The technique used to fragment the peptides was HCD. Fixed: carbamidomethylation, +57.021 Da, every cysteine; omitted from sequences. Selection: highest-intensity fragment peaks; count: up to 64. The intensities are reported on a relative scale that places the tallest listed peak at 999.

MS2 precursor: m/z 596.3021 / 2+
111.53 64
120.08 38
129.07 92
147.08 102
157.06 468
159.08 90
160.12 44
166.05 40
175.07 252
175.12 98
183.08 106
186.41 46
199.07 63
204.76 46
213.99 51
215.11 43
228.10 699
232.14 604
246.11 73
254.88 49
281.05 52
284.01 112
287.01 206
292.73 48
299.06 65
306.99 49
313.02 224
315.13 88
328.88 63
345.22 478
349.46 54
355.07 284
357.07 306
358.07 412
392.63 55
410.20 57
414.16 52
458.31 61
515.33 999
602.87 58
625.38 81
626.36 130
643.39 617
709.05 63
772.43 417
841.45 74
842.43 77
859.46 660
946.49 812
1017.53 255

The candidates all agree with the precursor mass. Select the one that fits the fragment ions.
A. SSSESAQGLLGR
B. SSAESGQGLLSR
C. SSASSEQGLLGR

It is C, SSASSEQGLLGR. Ion matches (b and y): 8 for A, 5 for B and 12 for C.

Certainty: 0.99
Matched peaks:
a2	147.08
b2-H2O	157.06
internal SA	159.08
b2	175.07
y1	175.12
y2-NH3	215.11
b3-H2O	228.10
y2	232.14
b3	246.11
b4-H2O	315.13
y3	345.22
y4	458.31
y5	515.33
y6-NH3	626.36
y6	643.39
y7	772.43
y8-H2O	841.45
y8-NH3	842.43
y8	859.46
y9	946.49
y10	1017.53